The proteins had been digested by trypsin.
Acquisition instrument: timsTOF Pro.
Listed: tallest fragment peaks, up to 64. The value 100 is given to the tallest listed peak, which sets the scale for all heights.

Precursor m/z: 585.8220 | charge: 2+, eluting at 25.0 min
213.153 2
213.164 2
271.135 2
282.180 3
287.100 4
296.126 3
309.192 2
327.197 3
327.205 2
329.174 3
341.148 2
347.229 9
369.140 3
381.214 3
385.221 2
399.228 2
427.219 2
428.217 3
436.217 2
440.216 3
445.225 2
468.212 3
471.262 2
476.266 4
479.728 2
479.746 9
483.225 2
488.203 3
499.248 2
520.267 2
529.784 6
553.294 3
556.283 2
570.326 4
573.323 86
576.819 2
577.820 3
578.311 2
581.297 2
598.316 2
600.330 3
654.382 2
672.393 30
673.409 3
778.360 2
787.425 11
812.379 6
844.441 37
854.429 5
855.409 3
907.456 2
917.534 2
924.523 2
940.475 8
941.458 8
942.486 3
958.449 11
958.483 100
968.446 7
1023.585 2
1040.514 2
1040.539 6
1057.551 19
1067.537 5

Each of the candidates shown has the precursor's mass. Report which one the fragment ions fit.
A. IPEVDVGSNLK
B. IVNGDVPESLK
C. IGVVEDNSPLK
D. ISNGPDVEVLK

Option: B; peptide: IVNGDVPESLK. The number of matched b and y ions is 1 for A, 12 for B, 1 for C and 2 for D.

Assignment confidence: 99%
Explained peaks: 287.100 -> internal-NGD, 309.192 -> b3-H2O, 327.205 -> b3, 347.229 -> y3, 427.219 -> internal-PESL, 476.266 -> y4, 479.746 -> y9(2+), 499.248 -> b5, 520.267 -> y10-H2O(2+), 570.326 -> a6, 573.323 -> y5, 576.819 -> precursor-H2O(2+), 581.297 -> b6-NH3, 598.316 -> b6, 654.382 -> y6-H2O, 672.393 -> y6, 787.425 -> y7, 844.441 -> y8, 940.475 -> y9-H2O, 941.458 -> y9-NH3, 958.483 -> y9, 1040.514 -> y10-NH3, 1057.551 -> y10